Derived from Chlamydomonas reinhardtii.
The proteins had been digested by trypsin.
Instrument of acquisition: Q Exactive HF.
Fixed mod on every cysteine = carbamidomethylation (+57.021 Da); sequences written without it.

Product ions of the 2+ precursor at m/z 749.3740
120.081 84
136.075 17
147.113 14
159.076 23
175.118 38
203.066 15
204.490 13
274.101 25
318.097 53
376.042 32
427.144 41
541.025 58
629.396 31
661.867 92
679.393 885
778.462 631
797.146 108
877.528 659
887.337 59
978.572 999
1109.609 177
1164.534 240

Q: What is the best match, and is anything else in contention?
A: ASDDMTVVPLFFR [secure, 99%]

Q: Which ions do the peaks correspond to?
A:
ion	m/z
F immonium	120.081
b2	159.076
y1	175.118
internal SD	203.066
b3	274.101
y5	679.393
y6	778.462
y7	877.528
y8	978.572
y9	1109.609

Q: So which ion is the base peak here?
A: It is y8 at m/z 978.572: the last 8 residues (TVVPLFFR), charge 1+.

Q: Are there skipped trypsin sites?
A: No, none.